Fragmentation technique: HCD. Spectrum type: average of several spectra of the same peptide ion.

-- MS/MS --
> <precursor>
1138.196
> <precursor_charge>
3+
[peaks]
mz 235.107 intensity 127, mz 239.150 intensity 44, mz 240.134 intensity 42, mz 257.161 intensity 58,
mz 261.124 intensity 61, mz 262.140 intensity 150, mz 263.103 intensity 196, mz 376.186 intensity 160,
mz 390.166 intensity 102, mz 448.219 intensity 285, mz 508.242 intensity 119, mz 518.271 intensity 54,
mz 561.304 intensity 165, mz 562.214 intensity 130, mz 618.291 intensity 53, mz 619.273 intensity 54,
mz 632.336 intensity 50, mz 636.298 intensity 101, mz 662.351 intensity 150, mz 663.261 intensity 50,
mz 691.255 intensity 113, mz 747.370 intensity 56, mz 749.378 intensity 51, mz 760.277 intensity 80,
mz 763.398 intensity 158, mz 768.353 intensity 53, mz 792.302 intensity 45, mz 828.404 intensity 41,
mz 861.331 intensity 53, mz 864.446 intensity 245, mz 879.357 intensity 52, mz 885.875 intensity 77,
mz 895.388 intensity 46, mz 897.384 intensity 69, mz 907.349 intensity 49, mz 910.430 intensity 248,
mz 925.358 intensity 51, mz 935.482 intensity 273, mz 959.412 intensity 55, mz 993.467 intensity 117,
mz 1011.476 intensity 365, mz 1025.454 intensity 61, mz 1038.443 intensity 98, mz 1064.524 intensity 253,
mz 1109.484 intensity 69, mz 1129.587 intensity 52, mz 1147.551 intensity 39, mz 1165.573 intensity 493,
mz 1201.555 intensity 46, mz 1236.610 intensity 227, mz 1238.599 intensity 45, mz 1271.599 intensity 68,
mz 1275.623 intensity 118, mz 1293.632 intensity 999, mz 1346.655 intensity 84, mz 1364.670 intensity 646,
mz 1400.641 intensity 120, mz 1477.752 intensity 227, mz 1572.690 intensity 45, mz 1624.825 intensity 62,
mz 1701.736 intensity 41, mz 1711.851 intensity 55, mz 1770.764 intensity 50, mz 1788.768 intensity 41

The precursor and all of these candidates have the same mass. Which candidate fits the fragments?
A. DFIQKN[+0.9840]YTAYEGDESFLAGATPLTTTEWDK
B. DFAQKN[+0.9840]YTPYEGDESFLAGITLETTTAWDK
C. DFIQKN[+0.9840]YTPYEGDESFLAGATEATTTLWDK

C, namely DFIQKN[+0.9840]YTPYEGDESFLAGATEATTTLWDK. Matched b and y ions by option: 10 for A, 6 for B and 28 for C.

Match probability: 0.99
Explained peaks: 235.107 -> a(2), 257.161 -> int. QK, 261.124 -> int. PY, 262.140 -> y(2), 263.103 -> b(2), 376.186 -> b(3), 390.166 -> int. PYE, 448.219 -> y(3), 508.242 -> int. KN[+0.9840]YT, 561.304 -> y(4), 562.214 -> int. PYEGD, 632.336 -> b(5), 636.298 -> b(10)²⁺, 662.351 -> y(5), 691.255 -> int. PYEGDE, 747.370 -> b(6), 763.398 -> y(6), 864.446 -> y(7), 885.875 -> b(15)-H2O²⁺, 910.430 -> b(7), 935.482 -> y(8), 959.412 -> b(16)-H2O²⁺, 993.467 -> b(8)-H2O, 1011.476 -> b(8), 1064.524 -> y(9), 1165.573 -> y(10), 1201.555 -> y(22)²⁺, 1236.610 -> y(11), 1271.599 -> b(10), 1275.623 -> y(12)-H2O, 1293.632 -> y(12), 1346.655 -> y(13)-H2O, 1364.670 -> y(13), 1400.641 -> b(11), 1477.752 -> y(14), 1572.690 -> b(13), 1624.825 -> y(15), 1701.736 -> b(14), 1711.851 -> y(16), 1770.764 -> b(15)-H2O, 1788.768 -> b(15)